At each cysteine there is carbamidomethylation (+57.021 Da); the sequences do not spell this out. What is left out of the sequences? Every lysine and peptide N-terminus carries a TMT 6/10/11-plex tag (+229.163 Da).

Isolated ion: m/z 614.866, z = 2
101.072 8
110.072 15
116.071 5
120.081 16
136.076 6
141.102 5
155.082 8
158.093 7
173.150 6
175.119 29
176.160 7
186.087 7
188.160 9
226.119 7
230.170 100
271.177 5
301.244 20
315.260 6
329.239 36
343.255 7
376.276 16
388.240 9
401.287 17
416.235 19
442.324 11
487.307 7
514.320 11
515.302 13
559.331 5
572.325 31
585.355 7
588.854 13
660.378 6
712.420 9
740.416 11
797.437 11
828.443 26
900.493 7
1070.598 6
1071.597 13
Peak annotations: 101.072 -> Q immonium; 158.093 -> y1-17; 175.119 -> y1; 230.170 -> whole tag; 271.177 -> y2-17; 301.244 -> a1; 329.239 -> b1; 401.287 -> y3; 514.320 -> b3; 585.355 -> b4; 828.443 -> b6; 900.493 -> y8
Call: VGQAQDILR 99%
Calculated mass: 1227.7138 Da; Share of listed intensity explained: 49%; Protein: Docking protein 1 (Dok1, P97465); Position in protein: 258-266; Taxon: Mus musculus; Neutral mass: 1227.717 Da; Order not shown by the fragments: G2-Q3, Q5-D6

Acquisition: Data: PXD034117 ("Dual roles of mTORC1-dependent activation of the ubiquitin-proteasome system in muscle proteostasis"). Species: Mus musculus. Sample details: material: skeletal muscle. The digestion used trypsin. The data come from Q Exactive HF.